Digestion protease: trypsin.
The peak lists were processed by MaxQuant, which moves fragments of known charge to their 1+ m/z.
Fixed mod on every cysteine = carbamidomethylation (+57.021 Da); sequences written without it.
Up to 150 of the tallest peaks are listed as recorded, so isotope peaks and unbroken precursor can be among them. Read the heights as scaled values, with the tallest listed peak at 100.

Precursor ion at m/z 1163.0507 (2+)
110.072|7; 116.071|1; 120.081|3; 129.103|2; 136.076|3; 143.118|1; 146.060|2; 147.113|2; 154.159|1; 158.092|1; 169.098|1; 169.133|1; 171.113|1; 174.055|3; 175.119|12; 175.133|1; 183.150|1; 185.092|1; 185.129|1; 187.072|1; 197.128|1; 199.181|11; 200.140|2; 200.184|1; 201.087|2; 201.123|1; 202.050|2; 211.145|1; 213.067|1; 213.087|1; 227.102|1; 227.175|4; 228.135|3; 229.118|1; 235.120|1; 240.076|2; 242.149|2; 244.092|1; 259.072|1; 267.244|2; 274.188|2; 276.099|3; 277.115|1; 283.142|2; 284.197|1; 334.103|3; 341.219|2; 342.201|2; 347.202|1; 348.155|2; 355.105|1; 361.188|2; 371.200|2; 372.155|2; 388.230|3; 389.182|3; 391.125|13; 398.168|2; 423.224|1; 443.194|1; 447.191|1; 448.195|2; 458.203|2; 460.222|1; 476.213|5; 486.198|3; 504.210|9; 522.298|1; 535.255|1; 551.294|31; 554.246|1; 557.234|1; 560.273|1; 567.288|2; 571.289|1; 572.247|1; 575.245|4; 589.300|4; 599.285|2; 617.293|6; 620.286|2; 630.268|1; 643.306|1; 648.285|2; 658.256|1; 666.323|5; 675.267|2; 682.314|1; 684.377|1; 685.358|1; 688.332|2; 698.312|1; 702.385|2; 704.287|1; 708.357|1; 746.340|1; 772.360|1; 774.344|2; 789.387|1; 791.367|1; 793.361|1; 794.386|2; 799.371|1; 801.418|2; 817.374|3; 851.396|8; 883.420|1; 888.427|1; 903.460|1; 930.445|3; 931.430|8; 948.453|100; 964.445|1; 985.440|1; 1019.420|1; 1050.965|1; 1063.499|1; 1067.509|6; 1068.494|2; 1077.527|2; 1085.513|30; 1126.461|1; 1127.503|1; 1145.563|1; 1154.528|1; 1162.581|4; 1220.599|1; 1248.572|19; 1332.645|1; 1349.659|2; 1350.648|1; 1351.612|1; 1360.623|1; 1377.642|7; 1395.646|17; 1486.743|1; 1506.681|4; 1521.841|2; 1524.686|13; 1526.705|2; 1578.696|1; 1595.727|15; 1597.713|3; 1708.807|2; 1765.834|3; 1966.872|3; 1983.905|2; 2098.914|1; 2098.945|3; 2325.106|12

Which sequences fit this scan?
LIDW(+31.99)GLAEFYHPGQDYNVR, 0.90

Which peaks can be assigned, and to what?
948.45: y8; 551.29: y4; 1085.51: y9; 1248.57: y10; 1395.65: y11; 1595.73: y13; 1524.69: y12; 391.13: int(DW(+31.99)G); 2325.11: parent; 175.12: y1; 199.18: a2; 504.21: int(IDW(+31.99)G); 851.40: y7; 931.43: y8-NH3; 110.07: imm H; 1377.64: b11; 617.29: b5; 1067.51: y9-H2O; 666.32: y5; 227.18: b2; 589.30: a5; 1506.68: y12-H2O; 120.08: imm F; 389.18: int(W(+31.99)GL); 334.10: int(DW(+31.99)); 276.10: int(W(+31.99)G); 930.45: b8; 388.23: y3; 1765.83: y15; 136.08: imm Y; 1966.87: y16-NH3; 1068.49: y9-NH3; 342.20: b3; 398.17: int(PGQD); 1077.53: b9; 1349.66: a11; 201.09: int(AE); 794.39: y6; 274.19: y2; 348.16: int(AEF); 283.14: int(PGQ); 599.29: b5-H2O; 801.42: b7; 448.20: int(FYH); 1983.91: y16; 242.15: int(GLA); 371.20: y3-NH3; 1708.81: y14; 158.09: y1-NH3; 229.12: int(ID); 2098.91: y17; 143.12: int(GL-CO); 1578.70: y13-NH3; 460.22: int(W(+31.99)GLA); 185.13: int(LA); 1154.53: parent-NH3^2; 560.27: b4; 171.11: int(GL); 200.18: a2 13C; 235.12: int(HP); 244.09: int(QD); 883.42: y15^2; 201.12: int(ID-CO)